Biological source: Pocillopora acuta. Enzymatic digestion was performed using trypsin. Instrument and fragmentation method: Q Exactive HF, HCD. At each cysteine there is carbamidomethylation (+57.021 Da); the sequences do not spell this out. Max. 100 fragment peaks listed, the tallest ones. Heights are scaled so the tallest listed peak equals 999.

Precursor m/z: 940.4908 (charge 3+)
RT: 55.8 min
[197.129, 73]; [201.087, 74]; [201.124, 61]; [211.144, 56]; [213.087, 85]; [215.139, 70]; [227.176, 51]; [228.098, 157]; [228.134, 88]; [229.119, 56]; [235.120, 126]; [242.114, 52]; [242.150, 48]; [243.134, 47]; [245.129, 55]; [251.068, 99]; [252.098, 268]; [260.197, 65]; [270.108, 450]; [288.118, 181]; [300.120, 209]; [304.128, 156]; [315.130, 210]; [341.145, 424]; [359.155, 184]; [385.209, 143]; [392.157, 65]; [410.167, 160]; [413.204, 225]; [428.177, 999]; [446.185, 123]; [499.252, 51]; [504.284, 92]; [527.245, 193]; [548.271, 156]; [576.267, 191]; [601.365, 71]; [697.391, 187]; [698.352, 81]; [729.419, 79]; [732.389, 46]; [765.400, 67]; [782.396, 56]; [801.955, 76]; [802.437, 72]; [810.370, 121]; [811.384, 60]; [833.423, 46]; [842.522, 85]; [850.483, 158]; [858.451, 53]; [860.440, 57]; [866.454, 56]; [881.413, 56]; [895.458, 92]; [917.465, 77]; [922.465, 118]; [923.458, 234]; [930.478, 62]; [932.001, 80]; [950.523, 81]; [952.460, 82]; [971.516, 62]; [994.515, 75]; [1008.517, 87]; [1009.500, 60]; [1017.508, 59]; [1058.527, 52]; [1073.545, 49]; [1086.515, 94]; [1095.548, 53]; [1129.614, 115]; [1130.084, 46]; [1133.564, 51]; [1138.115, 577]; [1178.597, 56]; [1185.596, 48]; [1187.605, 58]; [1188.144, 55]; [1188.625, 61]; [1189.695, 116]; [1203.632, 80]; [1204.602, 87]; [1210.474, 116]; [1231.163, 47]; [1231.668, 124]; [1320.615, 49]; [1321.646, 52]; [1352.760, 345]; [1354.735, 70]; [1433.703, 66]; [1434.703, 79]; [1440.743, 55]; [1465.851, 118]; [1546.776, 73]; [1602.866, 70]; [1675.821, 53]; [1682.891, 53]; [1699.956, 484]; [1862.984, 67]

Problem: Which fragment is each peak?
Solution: 260.197 -> y2, 601.365 -> y5, 729.419 -> y6, 842.522 -> y7, 1189.695 -> y10, 1352.760 -> y11, 1465.851 -> y12, 801.955 -> y13++, 1699.956 -> y14, 850.483 -> y14++, 1862.984 -> y15, 932.001 -> y15++, 1138.115 -> y19++, 1231.163 -> y21++, 201.087 -> b2, 288.118 -> b3, 359.155 -> b4, 446.185 -> b5, 1129.614 -> y19-NH3++, 270.108 -> b3-H2O, 341.145 -> b4-H2O, 428.177 -> b5-H2O, 527.245 -> b6-H2O, 197.129 -> internal VP, 201.124 -> internal DI-CO, 227.176 -> internal LL, 228.134 -> internal NL, 229.119 -> internal DI, 235.120 -> internal PH, 242.150 -> internal LQ, 300.120 -> internal PSD, 413.204 -> internal PSDI, 576.267 -> internal PSDIY, 1231.668 -> y21++ iso1

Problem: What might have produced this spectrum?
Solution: (+42.01)-ASSASVPSDIYPHIYSFLLQNNLLK (firm)